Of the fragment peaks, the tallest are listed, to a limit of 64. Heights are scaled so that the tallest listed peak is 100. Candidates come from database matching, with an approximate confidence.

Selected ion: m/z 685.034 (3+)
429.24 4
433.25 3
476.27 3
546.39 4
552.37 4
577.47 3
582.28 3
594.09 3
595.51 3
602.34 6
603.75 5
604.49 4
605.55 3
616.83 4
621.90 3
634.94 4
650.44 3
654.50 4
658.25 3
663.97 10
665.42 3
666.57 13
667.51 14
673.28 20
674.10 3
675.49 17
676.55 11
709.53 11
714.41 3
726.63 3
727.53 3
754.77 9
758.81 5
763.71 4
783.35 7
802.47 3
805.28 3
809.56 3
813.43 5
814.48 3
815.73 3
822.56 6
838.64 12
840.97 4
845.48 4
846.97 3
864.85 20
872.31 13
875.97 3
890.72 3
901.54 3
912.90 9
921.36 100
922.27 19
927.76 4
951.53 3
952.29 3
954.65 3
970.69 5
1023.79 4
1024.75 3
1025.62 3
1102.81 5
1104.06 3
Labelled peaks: 433.25 (y3), 546.39 (y4), 709.53 (y5), 838.64 (y6), 951.53 (y7), 864.85 (y13(2+)), 921.36 (y14(2+)), 970.69 (y15(2+)), 1102.81 (b9), 673.28 (b11(2+)), 754.77 (b12(2+)), 663.97 (b11-18(2+))
Sequences that fit:
  IVLYLKEDQLEYLEER (99%)
Modifications: none | Molecular formula: C94H149N21O30 | Calculated monoisotopic mass: 2052.0779 Da | Stretches of unproven order: Y4-Q9, E14-R16

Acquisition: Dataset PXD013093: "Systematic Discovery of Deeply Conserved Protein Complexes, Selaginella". This sample is of Selaginella moellendorffii origin. Digest: trypsin. Instrument = Orbitrap Fusion Lumos. Fragments were measured at unit resolution, so match them within 0.5 m/z.